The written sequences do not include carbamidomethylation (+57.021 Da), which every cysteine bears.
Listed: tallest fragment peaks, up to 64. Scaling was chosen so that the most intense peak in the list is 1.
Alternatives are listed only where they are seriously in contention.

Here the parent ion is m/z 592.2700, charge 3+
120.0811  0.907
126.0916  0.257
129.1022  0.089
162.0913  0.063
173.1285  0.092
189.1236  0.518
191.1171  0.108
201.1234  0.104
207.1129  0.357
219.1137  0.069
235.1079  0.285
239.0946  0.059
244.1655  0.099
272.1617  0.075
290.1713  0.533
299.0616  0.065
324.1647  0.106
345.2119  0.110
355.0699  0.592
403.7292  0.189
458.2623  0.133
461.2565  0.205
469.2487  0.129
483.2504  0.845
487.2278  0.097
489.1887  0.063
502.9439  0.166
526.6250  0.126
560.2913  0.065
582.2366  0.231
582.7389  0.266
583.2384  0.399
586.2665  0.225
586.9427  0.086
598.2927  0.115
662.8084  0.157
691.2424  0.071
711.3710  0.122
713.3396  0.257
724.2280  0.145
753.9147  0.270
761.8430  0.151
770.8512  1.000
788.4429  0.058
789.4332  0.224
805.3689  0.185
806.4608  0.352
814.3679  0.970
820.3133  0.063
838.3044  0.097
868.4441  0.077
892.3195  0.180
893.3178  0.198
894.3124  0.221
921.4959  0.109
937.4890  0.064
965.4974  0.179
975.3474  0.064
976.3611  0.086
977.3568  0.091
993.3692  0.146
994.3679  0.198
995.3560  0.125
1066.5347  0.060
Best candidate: FSDTEEEMPQVHTPK
Assignment confidence: 99%
Other contenders: none in contention
Mods: none; Elemental formula: C76H115N19O28S; Precursor error: +0.1 ppm; Share of listed intensity explained: 44%; Protein: DNA replication licensing factor MCM3 (MCM3, P25205); Location: 710-724
Fragment annotation:
m/z 244.1655: y_2
m/z 345.2119: y_3
m/z 806.4608: y_7
m/z 403.7292: y_7^2
m/z 937.4890: y_8
m/z 469.2487: y_8^2
m/z 1066.5347: y_9
m/z 598.2927: y_10^2
m/z 662.8084: y_11^2
m/z 713.3396: y_12^2
m/z 770.8512: y_13^2
m/z 814.3679: y_14^2
m/z 235.1079: b_2
m/z 838.3044: b_7
m/z 129.1022: y_1-H2O
m/z 788.4429: y_7-H2O
m/z 789.4332: y_7-NH3
m/z 761.8430: y_13-H2O^2
m/z 805.3689: y_14-H2O^2
m/z 207.1129: a_2
m/z 586.2665: parent-H2O^3
m/z 120.0811: imm. F

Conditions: Sampled organism(s): Homo sapiens. Note that fragmentation was by HCD.